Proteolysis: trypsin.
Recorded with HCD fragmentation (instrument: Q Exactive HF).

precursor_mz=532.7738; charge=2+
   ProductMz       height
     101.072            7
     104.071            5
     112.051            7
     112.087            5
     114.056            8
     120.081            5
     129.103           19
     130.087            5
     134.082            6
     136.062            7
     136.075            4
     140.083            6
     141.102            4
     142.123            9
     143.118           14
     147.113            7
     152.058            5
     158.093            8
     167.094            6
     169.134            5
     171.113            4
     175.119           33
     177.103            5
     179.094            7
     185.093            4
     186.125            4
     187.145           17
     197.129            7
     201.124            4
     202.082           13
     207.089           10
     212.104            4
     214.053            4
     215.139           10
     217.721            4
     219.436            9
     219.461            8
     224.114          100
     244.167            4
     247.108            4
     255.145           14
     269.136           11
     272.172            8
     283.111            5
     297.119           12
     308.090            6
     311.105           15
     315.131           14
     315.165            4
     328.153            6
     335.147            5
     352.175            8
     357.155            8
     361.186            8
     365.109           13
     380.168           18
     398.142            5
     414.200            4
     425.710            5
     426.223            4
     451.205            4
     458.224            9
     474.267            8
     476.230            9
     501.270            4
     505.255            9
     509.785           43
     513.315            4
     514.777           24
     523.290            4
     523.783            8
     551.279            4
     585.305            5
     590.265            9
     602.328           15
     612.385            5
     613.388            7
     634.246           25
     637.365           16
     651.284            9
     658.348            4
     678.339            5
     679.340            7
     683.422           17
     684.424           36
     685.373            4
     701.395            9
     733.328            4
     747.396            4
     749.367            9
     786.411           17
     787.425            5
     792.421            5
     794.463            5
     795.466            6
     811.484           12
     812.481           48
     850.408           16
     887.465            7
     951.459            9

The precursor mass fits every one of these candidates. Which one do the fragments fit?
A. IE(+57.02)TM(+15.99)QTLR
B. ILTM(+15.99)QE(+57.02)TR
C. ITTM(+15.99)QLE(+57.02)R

C fits best. The b and y ion matches total 3 for A, 3 for B and 10 for C.

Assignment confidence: probable
Fragment assignments: 175.12: y1, 361.19: y2, 474.27: y3, 602.33: y4, 749.37: y5, 850.41: y6, 425.71: y6++, 951.46: y7, 476.23: y7++, 215.14: b2, 158.09: y1-NH3, 585.31: y4-NH3, 786.41: y6-CH4SO, 887.47: y7-CH4SO, 197.13: b2-H2O, 187.15: a2, 101.07: imm. Q, 112.09: imm. R-NH3